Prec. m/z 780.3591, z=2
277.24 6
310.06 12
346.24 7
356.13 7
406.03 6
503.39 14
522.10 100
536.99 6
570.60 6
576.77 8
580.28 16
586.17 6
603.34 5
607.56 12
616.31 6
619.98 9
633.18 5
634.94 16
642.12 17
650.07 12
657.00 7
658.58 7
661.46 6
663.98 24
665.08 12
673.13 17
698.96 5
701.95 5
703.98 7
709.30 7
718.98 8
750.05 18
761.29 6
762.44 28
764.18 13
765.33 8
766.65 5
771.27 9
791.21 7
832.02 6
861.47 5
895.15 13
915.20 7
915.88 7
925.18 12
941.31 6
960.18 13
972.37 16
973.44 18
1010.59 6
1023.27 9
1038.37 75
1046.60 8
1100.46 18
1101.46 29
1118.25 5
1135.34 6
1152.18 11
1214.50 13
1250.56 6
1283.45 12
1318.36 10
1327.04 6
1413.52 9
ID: YLMEQMEIPDYK
Conf.: almost certain, 99%
Alternatives: none in contention
Formula: C70H106N14O22S2; Calculated mass: 1558.7048 Da; Matched intensity: 43%; Backbone bonds with an ion: 9 of 11; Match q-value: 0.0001; Order taken from the database: Y1-L2, P9-D10
Assignments:
y(2): 310.06
y(4): 522.10
b(4): 536.99
y(9)^2: 576.77
y(5): 634.94
y(10)^2: 642.12
y(6): 764.18
y(6) M+1: 765.33
parent-18^2: 771.27
y(7): 895.15
b(7): 925.18
y(8): 1023.27
b(8): 1038.37
b(9)-17: 1118.25
y(9): 1152.18
b(10): 1250.56
y(10): 1283.45
b(11): 1413.52

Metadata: Proteolysis: trypsin. How were the spectra acquired? On Orbitrap Fusion Lumos, using CID. Expect fragment mass errors of up to 0.5 m/z.